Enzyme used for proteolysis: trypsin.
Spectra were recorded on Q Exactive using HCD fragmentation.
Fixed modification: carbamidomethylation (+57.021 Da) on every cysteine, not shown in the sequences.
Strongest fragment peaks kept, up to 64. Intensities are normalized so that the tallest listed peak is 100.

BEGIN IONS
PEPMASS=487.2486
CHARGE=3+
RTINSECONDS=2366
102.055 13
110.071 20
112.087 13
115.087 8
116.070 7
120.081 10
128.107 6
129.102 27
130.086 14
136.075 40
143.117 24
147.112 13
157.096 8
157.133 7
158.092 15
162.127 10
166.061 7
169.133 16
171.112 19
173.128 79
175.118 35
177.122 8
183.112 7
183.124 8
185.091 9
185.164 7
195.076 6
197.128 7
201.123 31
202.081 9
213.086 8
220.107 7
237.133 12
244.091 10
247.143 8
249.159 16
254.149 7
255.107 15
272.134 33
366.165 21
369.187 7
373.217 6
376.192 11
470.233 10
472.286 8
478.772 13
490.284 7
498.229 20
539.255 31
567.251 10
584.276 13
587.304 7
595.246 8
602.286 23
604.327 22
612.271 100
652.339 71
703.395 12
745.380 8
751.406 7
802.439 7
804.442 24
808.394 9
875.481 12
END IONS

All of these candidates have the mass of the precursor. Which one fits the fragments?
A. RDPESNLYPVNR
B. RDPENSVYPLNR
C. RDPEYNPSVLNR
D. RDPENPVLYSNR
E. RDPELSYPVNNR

Option D, RDPENPVLYSNR. Matching b and y ions: 5 for A, 5 for B, 4 for C, 10 for D and 4 for E.

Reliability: 0.99
Identified fragments:
102.055 imm. E
112.087 imm. R-NH3
136.075 imm. Y
158.092 y1-NH3+
175.118 y1+
255.107 b2-NH3+
272.134 b2+
369.187 b3+
376.192 y3+
470.233 a4+
498.229 b4+
539.255 y4+
584.276 a5+
595.246 b5-NH3+
612.271 b5+
652.339 y5+
751.406 y6+
808.394 b7+